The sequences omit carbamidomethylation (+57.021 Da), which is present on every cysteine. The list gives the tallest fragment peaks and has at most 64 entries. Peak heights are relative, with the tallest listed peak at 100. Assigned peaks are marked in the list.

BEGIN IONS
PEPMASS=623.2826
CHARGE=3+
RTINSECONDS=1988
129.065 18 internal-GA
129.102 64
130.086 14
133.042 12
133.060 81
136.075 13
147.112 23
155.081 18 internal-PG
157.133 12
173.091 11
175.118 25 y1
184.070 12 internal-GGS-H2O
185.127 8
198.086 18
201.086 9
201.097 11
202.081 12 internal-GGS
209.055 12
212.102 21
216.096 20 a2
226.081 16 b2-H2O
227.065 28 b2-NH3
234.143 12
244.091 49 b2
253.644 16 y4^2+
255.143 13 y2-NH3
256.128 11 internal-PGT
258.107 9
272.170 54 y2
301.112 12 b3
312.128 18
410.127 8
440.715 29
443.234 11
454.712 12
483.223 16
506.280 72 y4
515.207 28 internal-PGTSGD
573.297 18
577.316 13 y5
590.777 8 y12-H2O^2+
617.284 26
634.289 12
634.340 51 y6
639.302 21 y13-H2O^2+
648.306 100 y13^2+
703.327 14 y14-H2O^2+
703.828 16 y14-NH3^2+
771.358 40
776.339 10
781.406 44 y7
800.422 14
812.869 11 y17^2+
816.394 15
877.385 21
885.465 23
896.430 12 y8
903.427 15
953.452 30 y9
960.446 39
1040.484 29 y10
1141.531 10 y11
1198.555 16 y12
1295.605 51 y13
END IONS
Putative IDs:
1. DQGGSQPGTSGDFGAPHPR, very strong
Elemental formula: C77H114N26O29; Calculated monoisotopic mass: 1866.8245 Da; Backbone bonds with an ion: 14 of 18; Protein: Insulin-like growth factor 2 mRNA binding protein 2a (IGF2BP2, A0A671Z1L5); Residues: 177-195; Neutral mass: 1866.826 Da; Residues the ladder does not order: D1-Q2, G4-Q6, P16-H17

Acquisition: The specimen is from Sparus aurata. Recorded for this sample: material: skin mucus; treatment: hypoxia. Proteolysis: trypsin. MS instrument: Q Exactive.